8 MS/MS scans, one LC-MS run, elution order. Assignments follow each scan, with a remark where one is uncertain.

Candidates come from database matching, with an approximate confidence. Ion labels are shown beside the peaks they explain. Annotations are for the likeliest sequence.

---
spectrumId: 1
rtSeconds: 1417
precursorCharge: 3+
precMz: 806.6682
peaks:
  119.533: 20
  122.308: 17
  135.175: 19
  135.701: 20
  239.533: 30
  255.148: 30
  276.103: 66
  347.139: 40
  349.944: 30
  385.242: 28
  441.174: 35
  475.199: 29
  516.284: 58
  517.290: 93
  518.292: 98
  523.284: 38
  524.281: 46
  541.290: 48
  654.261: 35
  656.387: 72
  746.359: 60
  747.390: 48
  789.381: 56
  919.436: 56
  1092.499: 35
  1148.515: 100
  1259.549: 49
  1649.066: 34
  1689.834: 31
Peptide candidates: unassigned
Neutral mass: 2416.983 Da

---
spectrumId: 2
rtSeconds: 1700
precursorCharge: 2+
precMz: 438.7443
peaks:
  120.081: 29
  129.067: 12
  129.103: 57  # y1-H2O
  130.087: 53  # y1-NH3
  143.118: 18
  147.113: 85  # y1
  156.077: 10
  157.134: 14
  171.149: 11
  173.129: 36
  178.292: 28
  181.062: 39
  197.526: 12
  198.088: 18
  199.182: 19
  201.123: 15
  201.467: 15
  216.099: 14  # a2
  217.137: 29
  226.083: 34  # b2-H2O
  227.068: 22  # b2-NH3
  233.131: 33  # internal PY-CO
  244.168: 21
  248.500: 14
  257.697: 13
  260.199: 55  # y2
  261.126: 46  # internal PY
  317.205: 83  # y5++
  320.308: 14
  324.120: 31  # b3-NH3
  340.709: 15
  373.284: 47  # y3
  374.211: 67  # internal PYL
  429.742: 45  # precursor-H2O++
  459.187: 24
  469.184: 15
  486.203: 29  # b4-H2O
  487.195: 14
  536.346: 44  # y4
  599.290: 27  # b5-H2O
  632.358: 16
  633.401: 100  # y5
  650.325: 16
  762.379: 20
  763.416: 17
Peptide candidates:
  QDPYLLK - 95%
Monoisotopic mass: 875.4753 Da
Error: -1.4 ppm
Share of listed intensity explained: 63%
Source protein: Transducin beta-like protein 2 (TBL2, Q9Y4P3)
Neutral mass: 875.474 Da
Residues whose order the peaks leave open: Q1-D2

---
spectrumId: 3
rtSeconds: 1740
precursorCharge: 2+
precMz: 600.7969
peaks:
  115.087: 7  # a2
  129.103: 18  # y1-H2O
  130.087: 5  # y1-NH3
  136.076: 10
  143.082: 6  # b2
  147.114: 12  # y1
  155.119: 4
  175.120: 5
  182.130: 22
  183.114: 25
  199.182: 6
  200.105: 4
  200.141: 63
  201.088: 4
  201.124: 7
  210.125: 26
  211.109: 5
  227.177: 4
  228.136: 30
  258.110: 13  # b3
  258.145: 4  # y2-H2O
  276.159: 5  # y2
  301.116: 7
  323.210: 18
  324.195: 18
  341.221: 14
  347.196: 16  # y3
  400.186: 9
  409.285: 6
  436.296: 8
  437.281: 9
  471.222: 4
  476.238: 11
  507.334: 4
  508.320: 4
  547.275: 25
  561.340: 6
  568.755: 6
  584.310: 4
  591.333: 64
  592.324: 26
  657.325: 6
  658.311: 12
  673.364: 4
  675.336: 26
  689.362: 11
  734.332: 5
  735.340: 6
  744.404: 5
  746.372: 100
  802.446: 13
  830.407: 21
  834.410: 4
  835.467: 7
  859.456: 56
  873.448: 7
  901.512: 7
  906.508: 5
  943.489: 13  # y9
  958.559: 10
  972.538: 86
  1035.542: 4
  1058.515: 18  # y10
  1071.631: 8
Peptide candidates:
  AADKPADQGAEK - 90%
Monoisotopic mass: 1199.5782 Da
Error: +0.8 ppm
Share of listed intensity explained: 12%
Source protein: CCR4-NOT transcription complex subunit 10 (CNOT10, Q9H9A5)
Neutral mass: 1199.579 Da
Residues whose order the peaks leave open: K4-G9
Likely co-fragmented peptide: QVLLAQAEAEK/2 at m/z 600.34, with b2 228.136, b3 341.221, y4 476.238, y5 547.275, y6 675.336, y7 746.372, y8 859.456, y9 972.538

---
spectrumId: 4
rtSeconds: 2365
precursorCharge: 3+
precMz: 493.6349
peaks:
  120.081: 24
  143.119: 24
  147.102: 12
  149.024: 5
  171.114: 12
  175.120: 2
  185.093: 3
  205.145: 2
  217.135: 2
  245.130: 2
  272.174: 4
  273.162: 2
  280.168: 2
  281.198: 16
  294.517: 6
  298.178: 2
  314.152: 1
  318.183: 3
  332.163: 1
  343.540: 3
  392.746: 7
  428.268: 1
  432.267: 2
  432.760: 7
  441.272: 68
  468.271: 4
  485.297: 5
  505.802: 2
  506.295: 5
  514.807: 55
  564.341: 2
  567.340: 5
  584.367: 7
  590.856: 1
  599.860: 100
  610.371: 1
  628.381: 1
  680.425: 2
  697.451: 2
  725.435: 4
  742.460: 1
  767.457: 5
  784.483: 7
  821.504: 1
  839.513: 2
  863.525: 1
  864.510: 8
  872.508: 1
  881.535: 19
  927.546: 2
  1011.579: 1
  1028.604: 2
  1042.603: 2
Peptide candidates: no peptide assigned
Neutral mass: 1477.883 Da

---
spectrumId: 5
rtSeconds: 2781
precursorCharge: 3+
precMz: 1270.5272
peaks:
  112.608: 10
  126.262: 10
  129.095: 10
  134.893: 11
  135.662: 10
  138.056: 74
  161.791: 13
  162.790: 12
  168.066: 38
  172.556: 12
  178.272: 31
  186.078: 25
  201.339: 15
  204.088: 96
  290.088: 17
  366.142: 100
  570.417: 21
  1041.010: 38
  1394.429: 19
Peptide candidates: no reliable match
Neutral mass: 3808.560 Da

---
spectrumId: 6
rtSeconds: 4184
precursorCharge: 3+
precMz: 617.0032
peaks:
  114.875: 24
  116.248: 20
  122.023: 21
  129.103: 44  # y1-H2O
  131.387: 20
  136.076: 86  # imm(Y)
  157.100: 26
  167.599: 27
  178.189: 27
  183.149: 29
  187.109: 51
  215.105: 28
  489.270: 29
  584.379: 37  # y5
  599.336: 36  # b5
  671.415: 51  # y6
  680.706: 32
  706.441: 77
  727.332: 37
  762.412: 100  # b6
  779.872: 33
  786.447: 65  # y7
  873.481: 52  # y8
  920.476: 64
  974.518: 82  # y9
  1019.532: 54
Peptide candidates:
  KEDLIYLTSDSPNILK - 90%
Monoisotopic mass: 1847.9880 Da
Error: -0.1 ppm
Share of listed intensity explained: 48%
Source protein: tRNA methyltransferase 10 homolog A (TRMT10A, Q8TBZ6)
Neutral mass: 1847.988 Da
Residues whose order the peaks leave open: K1-I5, P12-K16

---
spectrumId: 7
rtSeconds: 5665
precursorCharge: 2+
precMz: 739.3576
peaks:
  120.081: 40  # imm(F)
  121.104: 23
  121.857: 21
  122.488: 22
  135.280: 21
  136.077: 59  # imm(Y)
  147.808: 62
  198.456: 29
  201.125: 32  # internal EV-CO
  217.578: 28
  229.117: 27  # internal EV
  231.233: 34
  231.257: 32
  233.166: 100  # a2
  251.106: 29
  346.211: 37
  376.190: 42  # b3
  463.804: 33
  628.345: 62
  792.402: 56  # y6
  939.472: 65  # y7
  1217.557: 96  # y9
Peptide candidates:
  LFDYFNQEVFR - 85%
Monoisotopic mass: 1476.7038 Da
Error: -2.1 ppm
Share of listed intensity explained: 54%
Source protein: Inositol polyphosphate-5-phosphatase A (INPP5A, Q14642)
Neutral mass: 1476.701 Da
Residues whose order the peaks leave open: L1-F2, N6-R11

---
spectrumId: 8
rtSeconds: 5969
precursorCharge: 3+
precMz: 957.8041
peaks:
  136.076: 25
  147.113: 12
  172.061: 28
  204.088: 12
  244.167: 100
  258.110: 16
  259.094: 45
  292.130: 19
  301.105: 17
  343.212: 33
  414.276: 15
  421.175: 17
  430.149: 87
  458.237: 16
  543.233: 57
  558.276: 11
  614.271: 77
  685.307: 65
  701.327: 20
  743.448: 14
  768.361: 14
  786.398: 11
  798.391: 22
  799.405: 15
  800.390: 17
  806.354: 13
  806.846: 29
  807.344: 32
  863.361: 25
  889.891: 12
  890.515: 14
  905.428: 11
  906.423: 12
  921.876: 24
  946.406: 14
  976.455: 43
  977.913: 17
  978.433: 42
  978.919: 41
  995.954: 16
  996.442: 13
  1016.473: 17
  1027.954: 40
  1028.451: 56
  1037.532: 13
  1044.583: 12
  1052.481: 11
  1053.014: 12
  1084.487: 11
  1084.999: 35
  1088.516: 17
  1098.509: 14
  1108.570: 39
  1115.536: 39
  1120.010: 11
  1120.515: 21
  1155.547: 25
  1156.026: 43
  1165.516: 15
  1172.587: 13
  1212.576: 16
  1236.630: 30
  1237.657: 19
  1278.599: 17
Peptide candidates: none found
Neutral mass: 2870.390 Da
Several fragments fit a peptide of similar m/z: NSQLDKNSEVYQEVQAM[Oxidation]FDTLGIPK/3 at m/z 957.47, with y1 147.113, y2 244.167, b7 800.390, y9 1037.532, y10 1108.570, b10 1115.536, y11 1236.630, b11 1278.599

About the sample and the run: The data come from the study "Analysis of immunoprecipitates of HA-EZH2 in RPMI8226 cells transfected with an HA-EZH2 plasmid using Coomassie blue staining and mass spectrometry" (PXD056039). Derived from Homo sapiens. The study seeks proteins that interact with EZH2 in the multiple myeloma cell line RPMI8226. Cells transfected with HA-tagged EZH2 were immunoprecipitated with an anti-HA antibody, the precipitate separated by SDS-PAGE, and stained bands analysed by LC-MS/MS; the two runs appear to be search results for bands containing EZH2 and AP2alpha. Conditions of this sample: strain: RPMI8226; material: myeloma cell line immunoprecipitate; genotype: transfected with HA-EZH2 plasmid; treatment: anti-HA immunoprecipitation (bait HA-EZH2); extract: anti-HA immunoprecipitate, SDS-PAGE gel band, trypsin digest. The protease here was trypsin. The instrument in this experiment was LTQ Orbitrap; ions were fragmented by HCD.